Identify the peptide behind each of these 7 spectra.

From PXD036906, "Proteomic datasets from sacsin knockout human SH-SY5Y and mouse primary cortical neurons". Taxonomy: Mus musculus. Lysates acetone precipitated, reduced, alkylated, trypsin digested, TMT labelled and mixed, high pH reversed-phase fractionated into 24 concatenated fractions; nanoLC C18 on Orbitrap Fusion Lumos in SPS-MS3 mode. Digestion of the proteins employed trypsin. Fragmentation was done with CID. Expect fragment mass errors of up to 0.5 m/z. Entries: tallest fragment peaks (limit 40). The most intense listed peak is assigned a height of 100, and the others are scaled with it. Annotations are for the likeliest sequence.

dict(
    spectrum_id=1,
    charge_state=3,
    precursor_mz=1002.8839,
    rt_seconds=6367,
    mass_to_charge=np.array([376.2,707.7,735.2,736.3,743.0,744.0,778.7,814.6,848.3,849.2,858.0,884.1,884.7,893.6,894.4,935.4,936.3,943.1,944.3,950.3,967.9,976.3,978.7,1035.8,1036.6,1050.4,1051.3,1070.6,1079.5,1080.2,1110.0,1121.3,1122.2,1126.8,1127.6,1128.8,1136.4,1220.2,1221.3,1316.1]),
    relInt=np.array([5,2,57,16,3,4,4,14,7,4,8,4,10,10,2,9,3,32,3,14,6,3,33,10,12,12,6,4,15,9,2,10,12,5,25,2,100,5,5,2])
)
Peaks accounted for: y1 +K[+229.1629] at 376.2 | y4 +PFD at 735.2 | y5 +L at 848.3 | y6 +S at 935.4 | y7 +D at 1050.4 | y8 +A at 1121.3 | b6 at 976.3 | b10 2+ at 707.7 | b12 2+ +AA at 778.7 | b13 2+ +A at 814.6 | b14 2+ +S at 858.0 | b16 2+ +AV at 943.1 | b17 2+ +A at 978.7 | b18 2+ +D at 1035.8 | b19 2+ +S at 1079.5 | b20 2+ +L at 1136.4 | b19-H2O 2+ at 1070.6 | b15-H2O 2+ or b15-NH3 2+ at 884.7 | b15 2+ or y16-H2O 2+ at 893.6 | b20-NH3 2+ or b20-H2O 2+ at 1127.6 | y4 13C at 736.3 | y5 13C at 849.2 | y6 13C at 936.3 | y7 13C at 1051.3
Sequences that fit:
  [+229.1629]-RNEFLSPELVAAASAVADSLPFDK[+229.1629] as its M+1 isotope (0.99)
Stretches of unproven order: R1-S6, P7-V10, A15-V16, P21-D23

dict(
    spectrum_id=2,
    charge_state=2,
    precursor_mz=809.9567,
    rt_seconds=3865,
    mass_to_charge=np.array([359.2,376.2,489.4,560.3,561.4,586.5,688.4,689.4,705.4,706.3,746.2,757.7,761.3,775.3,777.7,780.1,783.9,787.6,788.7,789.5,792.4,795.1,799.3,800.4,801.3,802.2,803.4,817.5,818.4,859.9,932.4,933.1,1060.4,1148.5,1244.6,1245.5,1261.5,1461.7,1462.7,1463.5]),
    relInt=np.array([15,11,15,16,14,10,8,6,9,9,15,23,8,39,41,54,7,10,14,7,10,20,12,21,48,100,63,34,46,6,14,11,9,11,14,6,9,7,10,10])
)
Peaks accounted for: y1 +K[+229.1629] at 376.2 | y2 +L at 489.4 | y3 +A at 560.3 | y4 +E at 689.4 | y5 +Q at 817.5 | y6 +N[+0.9840] at 932.4 | b1 +[+229.1629]-E at 359.2 | b5 at 802.2 | parent-H2O 2+ at 801.3 | b5 13C at 803.4
Sequences that fit:
  [+229.1629]-EINTN[+0.9840]QEALK[+229.1629] (0.95)
Error: +0.6 ppm | Stretches of unproven order: I2-T4

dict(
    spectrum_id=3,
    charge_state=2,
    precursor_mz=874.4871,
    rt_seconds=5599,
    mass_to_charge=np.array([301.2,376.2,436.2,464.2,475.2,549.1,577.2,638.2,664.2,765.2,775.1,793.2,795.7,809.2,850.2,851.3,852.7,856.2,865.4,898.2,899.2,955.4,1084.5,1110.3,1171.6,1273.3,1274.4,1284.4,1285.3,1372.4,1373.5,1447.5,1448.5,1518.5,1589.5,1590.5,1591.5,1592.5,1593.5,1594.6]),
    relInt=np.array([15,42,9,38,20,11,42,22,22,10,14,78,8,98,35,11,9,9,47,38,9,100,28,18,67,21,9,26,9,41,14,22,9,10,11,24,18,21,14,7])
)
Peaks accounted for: y1 +K[+229.1629] at 376.2 | y2 +V at 475.2 | y3 +Y at 638.2 | y5 +PY at 898.2 | y6 +G at 955.4 | y7 +E at 1084.5 | y8 +S at 1171.6 | y9 +L at 1284.4 | y10 +Y at 1447.5 | b1 +[+229.1629]-A at 301.2 | b2 +Y at 464.2 | b3 +L at 577.2 | b4 +S at 664.2 | b5 +E at 793.2 | b6 +G at 850.2 | b8 +PY at 1110.3 | b9 +Y at 1273.3 | b10 +V at 1372.4 | b5-H2O at 775.1 | a2 at 436.2 | a3 at 549.1 | a5 at 765.2 | parent-H2O 2+ at 865.4 | b6 13C at 851.3 | y5 13C at 899.2 | b9 13C at 1274.4 | y9 13C at 1285.3 | b10 13C at 1373.5 | y10 13C at 1448.5
Sequences that fit:
  [+229.1629]-AYLSEGPYYVK[+229.1629] (0.99)
Error: -0.1 ppm | Stretches of unproven order: P7-Y8

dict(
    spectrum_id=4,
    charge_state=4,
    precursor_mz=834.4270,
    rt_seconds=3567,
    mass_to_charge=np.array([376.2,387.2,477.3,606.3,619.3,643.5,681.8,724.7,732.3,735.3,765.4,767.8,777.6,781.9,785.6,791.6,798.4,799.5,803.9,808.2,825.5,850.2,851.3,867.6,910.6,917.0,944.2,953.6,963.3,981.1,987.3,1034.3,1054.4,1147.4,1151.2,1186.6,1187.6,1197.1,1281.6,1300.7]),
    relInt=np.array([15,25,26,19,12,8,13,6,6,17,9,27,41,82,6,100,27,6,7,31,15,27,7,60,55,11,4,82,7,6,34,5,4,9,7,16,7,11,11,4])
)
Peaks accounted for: y1 +K[+229.1629] at 376.2 | y2 +T at 477.3 | y3 +E at 606.3 | y4 +E at 735.3 | y6 +LD at 963.3 | y21 2+ at 1281.6 | y23 3+ +AN[+0.9840] at 917.0 | b3 2+ +[+229.1629]-K[+229.1629]AN[+0.9840] at 387.2 | b14 3+ at 643.5 | b15 3+ +D at 681.8 | b16 3+ +E at 724.7 | b17 2+ +E at 1151.2 | b17 3+ at 767.8 | b18 2+ +A at 1186.6 | b18 3+ at 791.6 | b20 2+ +LD at 1300.7 | b20 3+ at 867.6 | b21 3+ +E at 910.6 | b22 3+ +E at 953.6 | b23 3+ +T at 987.3 | y5 or b12 2+ at 850.2
Sequences that fit:
  [+229.1629]-K[+229.1629]AN[+0.9840]GNARPETVTNDDEEALDEETK[+229.1629] (0.90)
Error: +0.2 ppm | Stretches of unproven order: A2-N3, G4-D14, L19-D20

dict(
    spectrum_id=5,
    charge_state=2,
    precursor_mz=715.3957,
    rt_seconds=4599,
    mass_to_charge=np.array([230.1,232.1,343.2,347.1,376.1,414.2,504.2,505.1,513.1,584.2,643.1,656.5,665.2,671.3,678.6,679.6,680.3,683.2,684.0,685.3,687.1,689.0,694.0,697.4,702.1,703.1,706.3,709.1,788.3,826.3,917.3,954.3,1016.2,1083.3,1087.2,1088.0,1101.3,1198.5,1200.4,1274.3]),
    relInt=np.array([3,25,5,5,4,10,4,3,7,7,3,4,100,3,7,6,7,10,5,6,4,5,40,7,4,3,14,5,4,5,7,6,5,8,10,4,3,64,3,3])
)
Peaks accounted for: y2 +GR at 232.1 | y3 +N[+0.9840] at 347.1 | y8 at 917.3 | y9 +V at 1016.2 | y10 +A at 1087.2 | b1 +[+229.1629]-L at 343.2 | b2 +A at 414.2 | b3 +V at 513.1 | b4 +A at 584.2 | b6 +EL at 826.3 | b7 +Q at 954.3 | b8 +E at 1083.3 | b9 +N[+0.9840] at 1198.5 | a5 at 685.3 | parent-H2O 2+ at 706.3 | y10 13C at 1088.0
Sequences that fit:
  [+229.1629]-LAVAELQEN[+0.9840]GR (0.98)
Error: -0.5 ppm | Stretches of unproven order: E5-L6, G10-R11

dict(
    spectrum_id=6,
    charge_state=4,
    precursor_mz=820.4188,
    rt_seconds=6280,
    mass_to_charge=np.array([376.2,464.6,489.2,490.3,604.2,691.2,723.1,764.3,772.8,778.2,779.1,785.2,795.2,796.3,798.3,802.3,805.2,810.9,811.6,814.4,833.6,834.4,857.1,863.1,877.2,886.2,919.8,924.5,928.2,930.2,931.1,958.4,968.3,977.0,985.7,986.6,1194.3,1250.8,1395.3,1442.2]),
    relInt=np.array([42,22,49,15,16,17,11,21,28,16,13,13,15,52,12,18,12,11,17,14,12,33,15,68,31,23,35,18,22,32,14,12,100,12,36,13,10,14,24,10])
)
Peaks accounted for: y1 +K[+229.1629] at 376.2 | y2 +I at 489.2 | y3 +D at 604.2 | y4 +S at 691.2 | y5 +S at 778.2 | b5 at 795.2 | b11 2+ at 764.3 | b15 2+ at 985.7 | b24-H2O 2+ at 1442.2 | y2 13C at 490.3
Sequences that fit:
  [+229.1629]-SPQRPFPMIDENNDVSEEALSSDIK[+229.1629] as its M+2 isotope (0.85)
Stretches of unproven order: S1-P5, F6-E11, N12-V15, S16-L20

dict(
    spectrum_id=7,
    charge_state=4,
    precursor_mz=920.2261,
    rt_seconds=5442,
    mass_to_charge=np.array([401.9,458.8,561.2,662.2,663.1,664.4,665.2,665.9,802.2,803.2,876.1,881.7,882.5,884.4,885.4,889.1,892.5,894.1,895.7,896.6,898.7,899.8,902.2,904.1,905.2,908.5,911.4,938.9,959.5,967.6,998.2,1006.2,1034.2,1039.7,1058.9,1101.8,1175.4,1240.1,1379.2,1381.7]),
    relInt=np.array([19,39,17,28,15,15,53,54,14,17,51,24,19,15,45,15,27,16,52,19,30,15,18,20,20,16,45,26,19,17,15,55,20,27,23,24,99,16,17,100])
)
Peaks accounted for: y3 +GQK[+229.1629] at 561.2 | y4 +T at 662.2 | y8 at 1034.2 | y18 2+ at 1175.4 | y21 2+ +PWE at 1381.7 | b5 at 665.2 | b6 +H at 802.2 | b6 2+ at 401.9 | b7 2+ +N at 458.8 | b14 2+ at 998.2 | b14 3+ at 665.9 | b20 3+ at 881.7 | b23 3+ +LGS at 967.6 | b25 3+ +DT at 1039.7 | y4 13C at 663.1
Sequences that fit:
  [+229.1629]-GLPPAHNPWEPK[+229.1629]PDWAC[+57.0215]SGSLGSDTGQK[+229.1629] as its M+1 isotope (0.90)
Stretches of unproven order: G1-A5, P8-E10, P11-D14, W15-S20, L21-S23, G26-K28